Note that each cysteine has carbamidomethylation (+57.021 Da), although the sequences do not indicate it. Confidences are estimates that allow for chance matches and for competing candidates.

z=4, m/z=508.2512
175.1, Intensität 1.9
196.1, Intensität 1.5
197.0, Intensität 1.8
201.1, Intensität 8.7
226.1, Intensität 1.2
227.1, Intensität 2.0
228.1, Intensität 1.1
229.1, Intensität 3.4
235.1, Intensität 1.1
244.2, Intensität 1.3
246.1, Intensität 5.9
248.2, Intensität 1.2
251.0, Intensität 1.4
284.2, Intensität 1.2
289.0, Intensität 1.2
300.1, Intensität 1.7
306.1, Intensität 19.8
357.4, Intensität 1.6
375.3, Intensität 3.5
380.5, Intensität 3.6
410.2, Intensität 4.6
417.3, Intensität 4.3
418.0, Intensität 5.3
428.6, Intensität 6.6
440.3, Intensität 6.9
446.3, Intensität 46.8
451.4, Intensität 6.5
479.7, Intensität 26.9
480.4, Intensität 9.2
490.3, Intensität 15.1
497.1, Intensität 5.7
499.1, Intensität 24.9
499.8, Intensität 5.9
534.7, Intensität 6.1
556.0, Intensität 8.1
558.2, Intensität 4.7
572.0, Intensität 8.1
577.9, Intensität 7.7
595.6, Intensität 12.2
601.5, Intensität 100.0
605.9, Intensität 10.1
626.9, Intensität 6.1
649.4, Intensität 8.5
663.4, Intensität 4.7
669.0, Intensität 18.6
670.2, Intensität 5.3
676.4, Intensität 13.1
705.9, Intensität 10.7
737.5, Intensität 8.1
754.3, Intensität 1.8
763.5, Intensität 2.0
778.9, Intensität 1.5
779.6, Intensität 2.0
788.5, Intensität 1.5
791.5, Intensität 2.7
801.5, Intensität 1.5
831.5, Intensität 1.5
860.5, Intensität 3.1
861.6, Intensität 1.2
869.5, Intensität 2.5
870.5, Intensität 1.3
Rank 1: DLAEKHPEIKDYSEEAR
Est. probability: 99%
Monoisotopic mass: 2028.9752 Da; Share of listed intensity explained: 53%; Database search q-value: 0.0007; Protein match: Arginine--tRNA ligase (argS, A6QER9); Location: 212-228; Organism: Staphylococcus aureus; Measured neutral mass: 2028.976 Da; Residues the ladder does not order: D1-L2, A3-K5, D11-E14, A16-R17
What each peak is: 601.5: y15+++; 446.3: y11+++; 499.1: y8++; 669.0: y11++; 490.3: y8-H2O++; 676.4: b6-H2O; 201.1: a2; 737.5: y12++; 556.0: y9++; 246.1: y2; 375.3: y3; 791.5: b7; 869.5: y7; 870.5: y7 13C

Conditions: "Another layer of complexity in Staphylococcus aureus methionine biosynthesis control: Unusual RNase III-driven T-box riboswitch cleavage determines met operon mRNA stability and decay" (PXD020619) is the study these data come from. Sample origin: Staphylococcus aureus subsp. aureus str. Newman. Conditions of this sample: strain: Newman; material: cells; medium: chemically defined medium without methionine; treatment: methionine addition after methionine deprivation; dose: 10 mM methionine. The proteins were cleaved with trypsin. Expect fragment mass errors of up to 0.5 m/z.